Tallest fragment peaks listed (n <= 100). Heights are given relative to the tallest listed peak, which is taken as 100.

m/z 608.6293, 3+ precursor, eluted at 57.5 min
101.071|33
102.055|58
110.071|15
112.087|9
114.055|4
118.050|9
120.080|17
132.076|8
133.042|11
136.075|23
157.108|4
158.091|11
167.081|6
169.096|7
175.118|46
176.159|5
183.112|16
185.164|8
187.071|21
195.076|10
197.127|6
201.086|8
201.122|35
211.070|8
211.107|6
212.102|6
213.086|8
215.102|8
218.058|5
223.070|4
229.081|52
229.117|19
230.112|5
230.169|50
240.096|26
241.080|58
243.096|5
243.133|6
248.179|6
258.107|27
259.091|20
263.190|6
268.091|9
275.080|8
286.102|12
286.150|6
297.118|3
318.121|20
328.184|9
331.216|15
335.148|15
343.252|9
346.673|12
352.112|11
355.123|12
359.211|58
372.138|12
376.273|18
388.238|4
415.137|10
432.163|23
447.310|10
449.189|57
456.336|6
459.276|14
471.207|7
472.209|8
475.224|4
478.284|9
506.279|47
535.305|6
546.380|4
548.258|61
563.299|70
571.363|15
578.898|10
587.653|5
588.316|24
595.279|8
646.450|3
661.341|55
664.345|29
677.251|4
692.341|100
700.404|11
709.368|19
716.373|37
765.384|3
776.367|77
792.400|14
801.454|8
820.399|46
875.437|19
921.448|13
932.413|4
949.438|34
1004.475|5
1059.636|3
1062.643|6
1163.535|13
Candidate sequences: {"(tmt)-EFGEQEVDLVNC(cam)R": "99%"}
Modifications: a TMT 6/10/11-plex tag on the N-terminus and carbamidomethylation on C12
Molecular formula: C74[13C]4H123N20[15N]O27S
Cleavages seen: 12 of 12
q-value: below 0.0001
Protein: Lysine-specific demethylase 3A (Kdm3a, Q6PCM1)
Organism: Mus musculus
Neutral mass: 1822.866 Da
Interpreted peaks:
b4 692.341
y6 776.367
b3 563.299
y4 548.258
imm E 102.055
b1 359.211
y3 449.189
y5 661.341
intact tag 230.169
b2 506.279
b5 820.399
y1 175.118
int(EV-28) 201.122
b6 949.438
imm Q 101.071
a4 664.345
int(EQ) 258.107
int(EQ-18) 240.096
y3-17 432.163
int(GE) 187.071
y2-17 318.121
int(EV) 229.117
y7 875.437
imm F 120.080
a1 331.216
y2 335.148
a5 792.400
a6 921.448
b8 1163.535
y1-17 158.091
imm C(cam) 133.042
a2 478.284
imm R-17 112.087
int(VDL) 328.184
int(VD) 215.102
int(NC(cam)) 275.080
a3 535.305
int(EV-18) 211.107
int(EQ-28) 230.112
y8 1004.475
y1-18 157.108
b6-17 932.413

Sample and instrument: The sample material stems from Mus musculus. Sample conditions: material: CD4+ T cell blasts; extract: streptavidin affinity purification; mixed: p110δ-AviTag vs control pull-down, unstimulated vs TCR-stimulated. Peptides were produced with trypsin as the protease. Acquisition: HCD on Q Exactive Plus.